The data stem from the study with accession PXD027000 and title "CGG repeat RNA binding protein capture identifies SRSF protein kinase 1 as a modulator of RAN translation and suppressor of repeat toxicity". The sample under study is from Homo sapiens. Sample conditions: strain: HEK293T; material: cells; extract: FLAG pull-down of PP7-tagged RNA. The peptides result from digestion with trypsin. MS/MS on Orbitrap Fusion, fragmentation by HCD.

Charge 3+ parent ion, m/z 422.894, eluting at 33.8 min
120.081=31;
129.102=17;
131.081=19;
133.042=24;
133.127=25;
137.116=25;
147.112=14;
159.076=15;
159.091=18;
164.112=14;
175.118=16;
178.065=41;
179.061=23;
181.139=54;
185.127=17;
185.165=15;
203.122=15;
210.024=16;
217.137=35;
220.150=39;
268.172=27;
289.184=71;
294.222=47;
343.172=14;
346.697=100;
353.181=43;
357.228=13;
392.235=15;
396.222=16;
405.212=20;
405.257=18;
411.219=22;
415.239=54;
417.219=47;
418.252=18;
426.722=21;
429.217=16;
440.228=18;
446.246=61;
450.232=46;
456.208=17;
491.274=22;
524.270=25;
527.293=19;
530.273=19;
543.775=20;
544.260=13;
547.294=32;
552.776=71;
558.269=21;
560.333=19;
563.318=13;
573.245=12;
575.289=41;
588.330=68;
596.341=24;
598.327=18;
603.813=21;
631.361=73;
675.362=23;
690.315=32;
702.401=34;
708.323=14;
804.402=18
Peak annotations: y1 +R[Label:13C(6)] = 181.139; y2 +S = 268.172; y3 +F = 415.239; y4²⁺ +R[Label:13C(6)] = 289.184; y5²⁺ +D = 346.697; y6²⁺ +E = 411.219; y8²⁺ +PE = 524.270; y9²⁺ +G = 552.776; b2 +R[Label:13C(6)]G = 220.150; b4 +PE = 446.246; b5 +E = 575.289; b6 +D = 690.315; b7²⁺ +R[Label:13C(6)] = 426.722; b9²⁺ +FS = 543.775; y1-NH3 = 164.112; y4-NH3 = 560.333; y5-NH3 = 675.362; y6-NH3 = 804.402; y9-NH3²⁺ = 544.260; b2-NH3 = 203.122; b4-NH3 = 429.217; a4 = 418.252; a5 = 547.294; p-NH3³⁺ = 417.219; imm(F) = 120.081
Sequence: R[Label:13C(6)]GPEEDR[Label:13C(6)]FSR[Label:13C(6)] (prob. 99%)
Mods: a heavy SILAC label on R1, a heavy SILAC label on R7 and a heavy SILAC label on R10; Chemical formula: C33[13C]18H81N19O18; Explained intensity: 48%; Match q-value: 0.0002; Taxon: Homo sapiens; Residues whose order the peaks leave open: P3-E4